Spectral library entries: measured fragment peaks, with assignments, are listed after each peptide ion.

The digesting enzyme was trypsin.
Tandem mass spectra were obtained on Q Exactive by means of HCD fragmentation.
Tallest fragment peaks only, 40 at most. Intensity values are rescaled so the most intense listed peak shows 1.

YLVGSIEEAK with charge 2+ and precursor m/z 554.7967
84.043 ... 0.10 <Imm-E-H2O>;
84.080 ... 0.17 <Imm-K-NH3>;
86.095 ... 0.67 <Imm-L/I>;
86.101 ... 0.10;
92.492 ... 0.05;
101.070 ... 0.09;
102.054 ... 0.08 <Imm-E>;
110.070 ... 0.07;
120.079 ... 0.24;
129.102 ... 0.34 <y1-H2O+>;
130.086 ... 0.08 <y1-NH3+>;
136.075 ... 0.88 <Imm-Y>;
143.117 ... 0.08;
147.112 ... 0.15 <y1+>;
173.127 ... 0.06;
175.118 ... 0.20;
185.071 ... 0.05;
185.164 ... 0.06;
187.143 ... 0.21;
201.122 ... 0.07 <y2-NH3+>;
213.086 ... 0.06;
215.138 ... 0.08;
218.149 ... 0.09 <y2+>;
233.130 ... 0.08;
249.159 ... 1.00 <a2+>;
277.153 ... 0.56 <b2+>;
288.202 ... 0.07;
347.192 ... 0.06 <y3+>;
476.233 ... 0.07 <y4+>;
488.281 ... 0.05;
524.792 ... 0.06;
546.296 ... 0.06;
602.318 ... 0.07;
676.349 ... 0.07 <y6+>;
696.362 ... 0.23;
714.449 ... 0.06;
733.369 ... 0.49 <y7+>;
832.437 ... 0.71 <y8+>;
847.451 ... 0.05;
945.527 ... 0.06 <y9+>
ID confidence: very strong

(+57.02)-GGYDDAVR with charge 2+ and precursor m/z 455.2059
63.929 ... 0.07;
70.066 ... 0.29;
72.081 ... 0.25 <Imm-V>;
74.060 ... 0.09;
84.045 ... 0.09;
84.081 ... 0.16;
86.097 ... 0.25;
87.056 ... 0.48 <a1+>;
88.039 ... 0.07 <Imm-D>;
101.071 ... 0.06;
102.055 ... 0.07;
104.053 ... 0.06;
115.087 ... 0.06;
120.081 ... 0.06;
127.050 ... 0.06;
129.102 ... 0.17;
130.086 ... 0.06;
136.075 ... 1.00 <Imm-Y>;
144.076 ... 0.42 <a2+>;
147.113 ... 0.09;
172.071 ... 0.63 <b2+>;
175.118 ... 0.29 <y1+>;
183.148 ... 0.09;
193.096 ... 0.14;
201.122 ... 0.05;
204.133 ... 0.07;
205.915 ... 0.08;
231.112 ... 0.21;
262.117 ... 0.06;
274.186 ... 0.09 <y2+>;
290.113 ... 0.08;
345.223 ... 0.23 <y3+>;
361.217 ... 0.07;
369.673 ... 0.09 <y6++>;
385.218 ... 0.07;
460.249 ... 0.41 <y4+>;
490.260 ... 0.09;
575.275 ... 0.81 <y5+>;
738.337 ... 0.46 <y6+>;
795.360 ... 0.19 <y7+>
ID confidence: strong